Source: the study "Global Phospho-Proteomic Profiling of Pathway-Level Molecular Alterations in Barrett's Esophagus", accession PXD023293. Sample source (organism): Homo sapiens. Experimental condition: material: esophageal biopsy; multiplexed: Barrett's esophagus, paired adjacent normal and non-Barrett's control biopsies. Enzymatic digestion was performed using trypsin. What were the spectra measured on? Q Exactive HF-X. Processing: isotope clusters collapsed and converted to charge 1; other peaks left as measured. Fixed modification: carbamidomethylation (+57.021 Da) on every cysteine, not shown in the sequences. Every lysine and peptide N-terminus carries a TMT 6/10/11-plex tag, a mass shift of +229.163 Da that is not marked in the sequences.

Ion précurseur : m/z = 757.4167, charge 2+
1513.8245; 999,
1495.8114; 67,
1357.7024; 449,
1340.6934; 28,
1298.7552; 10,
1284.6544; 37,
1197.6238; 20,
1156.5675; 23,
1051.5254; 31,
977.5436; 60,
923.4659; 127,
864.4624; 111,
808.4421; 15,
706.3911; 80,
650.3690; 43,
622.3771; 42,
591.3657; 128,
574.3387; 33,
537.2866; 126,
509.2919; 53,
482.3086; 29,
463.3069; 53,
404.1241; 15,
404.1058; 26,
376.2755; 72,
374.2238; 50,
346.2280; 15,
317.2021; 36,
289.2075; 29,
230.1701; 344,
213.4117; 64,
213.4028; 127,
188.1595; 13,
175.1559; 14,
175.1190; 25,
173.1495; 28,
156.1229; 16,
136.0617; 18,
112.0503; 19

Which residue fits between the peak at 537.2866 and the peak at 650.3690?
Here the gap is 113.0824, a match for leucine or isoleucine (L/I) with its residue mass of 113.0841.

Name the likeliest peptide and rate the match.
SGYLGTDQSK
Confidence: very high, 99%
Could also be: none found

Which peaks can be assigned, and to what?
whole tag	230.1701
a(1)	289.2075
b(1)	317.2021
a(2)	346.2280
b(2)	374.2238
y(1)	376.2755
y(2)	463.3069
a(3)	509.2919
b(3)	537.2866
y(3)-NH3	574.3387
y(3)	591.3657
a(4)	622.3771
b(4)	650.3690
y(4)	706.3911
b(6)	808.4421
y(6)	864.4624
b(7)	923.4659
y(7)	977.5436
b(8)	1051.5254
y(9)	1197.6238
p	1513.8245

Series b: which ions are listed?
b1, b2, b3, b4, b6, b7 and b8.